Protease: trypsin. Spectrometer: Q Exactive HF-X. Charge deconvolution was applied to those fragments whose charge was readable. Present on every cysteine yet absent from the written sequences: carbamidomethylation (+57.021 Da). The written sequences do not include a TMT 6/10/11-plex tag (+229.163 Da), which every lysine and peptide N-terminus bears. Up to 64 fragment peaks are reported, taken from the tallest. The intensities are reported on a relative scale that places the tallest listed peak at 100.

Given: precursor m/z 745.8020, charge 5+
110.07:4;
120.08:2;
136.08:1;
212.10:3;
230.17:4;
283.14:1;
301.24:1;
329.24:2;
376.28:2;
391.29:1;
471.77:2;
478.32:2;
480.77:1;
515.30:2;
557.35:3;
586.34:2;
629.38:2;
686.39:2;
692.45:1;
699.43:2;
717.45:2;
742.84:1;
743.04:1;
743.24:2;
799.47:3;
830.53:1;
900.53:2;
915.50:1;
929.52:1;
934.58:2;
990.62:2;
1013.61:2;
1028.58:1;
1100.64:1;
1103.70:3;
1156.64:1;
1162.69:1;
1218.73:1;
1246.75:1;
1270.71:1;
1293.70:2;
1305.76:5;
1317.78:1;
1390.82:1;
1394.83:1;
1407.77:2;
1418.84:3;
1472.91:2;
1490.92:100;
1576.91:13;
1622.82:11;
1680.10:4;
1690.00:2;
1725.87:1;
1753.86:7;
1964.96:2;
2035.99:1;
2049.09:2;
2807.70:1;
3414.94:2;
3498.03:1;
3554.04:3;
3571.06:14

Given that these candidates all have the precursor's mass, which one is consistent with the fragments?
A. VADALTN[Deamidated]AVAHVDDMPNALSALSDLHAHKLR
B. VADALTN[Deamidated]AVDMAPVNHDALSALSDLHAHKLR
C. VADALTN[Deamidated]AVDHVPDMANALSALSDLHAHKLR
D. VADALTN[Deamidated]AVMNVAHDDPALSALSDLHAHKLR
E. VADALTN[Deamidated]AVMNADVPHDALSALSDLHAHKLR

Answer A: VADALTN[Deamidated]AVAHVDDMPNALSALSDLHAHKLR. b and y ions matched: 18 for A, 14 for B, 14 for C, 14 for D and 14 for E.

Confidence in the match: 95%
Ions assigned:
imm H	110.07
intact tag	230.17
internal PNA	283.14
a1	301.24
b1	329.24
b3	515.30
b4	586.34
b5	699.43
b7	915.50
y6	990.62
y7	1103.70
b10	1156.64
y8	1218.73
b11	1293.70
y9	1305.76
y10	1418.84
y12	1576.91
b14	1622.82
y13	1690.00
a15	1725.87
b15	1753.86
b17	1964.96
b18	2035.99